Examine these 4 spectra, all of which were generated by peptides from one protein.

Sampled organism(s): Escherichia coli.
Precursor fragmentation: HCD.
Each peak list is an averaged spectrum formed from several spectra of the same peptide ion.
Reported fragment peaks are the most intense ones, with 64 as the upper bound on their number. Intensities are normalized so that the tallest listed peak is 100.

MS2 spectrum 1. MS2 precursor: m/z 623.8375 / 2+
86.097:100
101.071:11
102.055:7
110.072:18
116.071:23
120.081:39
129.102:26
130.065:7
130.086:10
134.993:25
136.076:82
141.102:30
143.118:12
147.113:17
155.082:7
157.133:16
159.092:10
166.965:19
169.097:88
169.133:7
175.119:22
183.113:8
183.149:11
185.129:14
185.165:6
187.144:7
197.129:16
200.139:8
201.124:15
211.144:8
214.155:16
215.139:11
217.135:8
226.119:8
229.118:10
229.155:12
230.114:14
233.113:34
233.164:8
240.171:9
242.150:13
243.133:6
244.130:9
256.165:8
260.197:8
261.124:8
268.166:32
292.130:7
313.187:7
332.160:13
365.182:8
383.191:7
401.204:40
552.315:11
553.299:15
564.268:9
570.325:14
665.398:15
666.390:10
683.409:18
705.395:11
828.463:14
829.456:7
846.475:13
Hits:
* QIASLGIYPAVD (prob. 0.99)
Peak labels: 86.10 immonium L/I, 101.07 a1, 136.08 immonium Y, 214.16 a2, 233.11 y2, 242.15 b2, 268.17 int. PAV, 313.19 b3, 332.16 int. YPA, 383.19 b4-NH3, 401.20 y4, 552.32 b6-H2O, 553.30 b6-NH3, 564.27 y5, 570.33 b6, 665.40 b7-H2O, 666.39 b7-H2O 13C, 683.41 b7, 828.46 b8-H2O, 829.46 b8-H2O 13C, 846.48 b8

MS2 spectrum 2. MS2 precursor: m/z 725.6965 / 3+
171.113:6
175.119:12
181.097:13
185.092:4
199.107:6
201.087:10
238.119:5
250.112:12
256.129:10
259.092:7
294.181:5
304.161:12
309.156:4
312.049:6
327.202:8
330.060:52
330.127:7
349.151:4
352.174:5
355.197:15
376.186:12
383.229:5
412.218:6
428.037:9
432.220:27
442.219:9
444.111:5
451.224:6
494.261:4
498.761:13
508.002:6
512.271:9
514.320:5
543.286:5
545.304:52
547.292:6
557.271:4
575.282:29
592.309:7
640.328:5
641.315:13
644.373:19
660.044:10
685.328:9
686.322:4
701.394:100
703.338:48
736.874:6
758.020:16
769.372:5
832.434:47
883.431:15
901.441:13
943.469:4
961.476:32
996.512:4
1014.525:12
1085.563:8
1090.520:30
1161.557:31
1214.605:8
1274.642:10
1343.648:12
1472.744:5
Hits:
* PSAVGYQPTLAEEMGVLQER (prob. 0.99)
Peak labels: 171.11 int. AV, 175.12 y1, 181.10 int. PT-H2O, 185.09 b2, 199.11 int. PT, 201.09 int. AE, 238.12 b3-H2O, 256.13 b3, 259.09 int. EE, 304.16 y2, 327.20 a4, 330.13 int. AEE, 349.15 int. GYQ, 355.20 b4, 383.23 int. PTLA, 412.22 b5, 432.22 y3, 512.27 int. PTLAE, 545.30 y4, 547.29 a6, 557.27 b6-H2O, 575.28 b6, 641.32 int. PTLAEE, 644.37 y5, 685.33 b7-H2O, 686.32 b7-H2O 13C, 701.39 y6, 703.34 b7, 736.87 y13++, 832.43 y7, 883.43 b9-H2O, 901.44 b9, 943.47 y8-H2O, 961.48 y8, 996.51 b10-H2O, 1014.53 b10, 1085.56 b11, 1090.52 y9, 1161.56 y10, 1214.61 b12, 1274.64 y11, 1343.65 b13, 1472.74 y13

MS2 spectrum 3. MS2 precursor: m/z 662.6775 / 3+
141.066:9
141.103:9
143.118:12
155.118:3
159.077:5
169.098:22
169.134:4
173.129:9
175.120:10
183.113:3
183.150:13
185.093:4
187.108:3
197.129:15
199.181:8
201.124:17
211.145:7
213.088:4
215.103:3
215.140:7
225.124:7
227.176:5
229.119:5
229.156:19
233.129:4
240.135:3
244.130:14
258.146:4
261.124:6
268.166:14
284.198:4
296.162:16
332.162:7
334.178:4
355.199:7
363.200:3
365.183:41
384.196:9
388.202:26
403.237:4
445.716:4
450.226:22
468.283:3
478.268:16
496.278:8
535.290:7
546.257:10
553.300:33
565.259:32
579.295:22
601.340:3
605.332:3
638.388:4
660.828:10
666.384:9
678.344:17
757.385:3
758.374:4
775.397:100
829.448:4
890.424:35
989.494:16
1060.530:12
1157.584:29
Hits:
* Q[Gln->pyro-Glu]IASLGIYPAVDPLDSTSR (prob. 0.99)
Peak labels: 141.07 int. AS-H2O, 141.10 int. PA-CO, 159.08 int. AS, 169.10 int. PA, 173.13 int. SL-CO, 175.12 y1, 183.11 int. SL-H2O, 183.15 int. PL-CO, 185.09 int. DP-CO, 187.11 int. VD-CO, 197.13 a2, 201.12 int. SL, 211.15 int. PL, 213.09 int. DP, 215.10 int. VD, 225.12 b2, 229.12 int. LD, 233.13 int. YP-CO, 240.14 int. SLG-H2O, 258.15 int. SLG, 261.12 int. YP, 268.17 a3, 284.20 int. LGI, 296.16 b3, 332.16 int. YPA, 334.18 int. GIY, 363.20 y3, 365.18 b4-H2O, 388.20 y7++, 445.72 y8++, 468.28 a5, 478.27 b5-H2O, 496.28 b5, 535.29 b6-H2O, 553.30 b6, 565.26 y5, 579.30 y11++, 638.39 a7, 660.83 y12++, 666.38 b7, 678.34 y6, 757.39 y7-H2O, 758.37 y7-NH3, 775.40 y7, 829.45 b8, 890.42 y8, 989.49 y9, 1060.53 y10, 1157.58 y11

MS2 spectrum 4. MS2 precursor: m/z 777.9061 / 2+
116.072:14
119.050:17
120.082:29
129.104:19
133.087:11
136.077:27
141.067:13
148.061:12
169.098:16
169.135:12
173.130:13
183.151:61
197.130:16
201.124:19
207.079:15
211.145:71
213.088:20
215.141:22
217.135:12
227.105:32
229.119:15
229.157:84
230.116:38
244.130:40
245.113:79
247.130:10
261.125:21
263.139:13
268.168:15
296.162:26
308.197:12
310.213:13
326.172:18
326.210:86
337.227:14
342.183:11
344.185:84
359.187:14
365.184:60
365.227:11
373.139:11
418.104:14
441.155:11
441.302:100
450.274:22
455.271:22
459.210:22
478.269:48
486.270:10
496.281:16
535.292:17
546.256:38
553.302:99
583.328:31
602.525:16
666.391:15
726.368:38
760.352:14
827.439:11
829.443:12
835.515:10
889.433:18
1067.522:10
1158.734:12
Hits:
* Q[Gln->pyro-Glu]IASLGIYPAVDPLD (prob. 0.99)
Peak labels: 136.08 immonium Y, 197.13 a2, 229.12 y2-H2O, 247.13 y2, 268.17 a3, 296.16 b3, 326.17 y3-H2O, 344.19 y3, 365.18 b4-H2O, 459.21 y4, 478.27 b5-H2O, 496.28 b5, 535.29 b6-H2O, 553.30 b6, 666.39 b7, 726.37 y7, 829.44 b8, 889.43 y8

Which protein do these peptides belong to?
ATP synthase subunit beta (atpD, P0ABB4).

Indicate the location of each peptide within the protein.
PSAVGYQPTLAEEMGVLQER (263-282), QIASLGIYPAVD (325-336), QIASLGIYPAVDPLD (325-339), QIASLGIYPAVDPLDSTSR (325-343).

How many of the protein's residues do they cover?
The protein has 460 residues and they cover 39 of them (8%).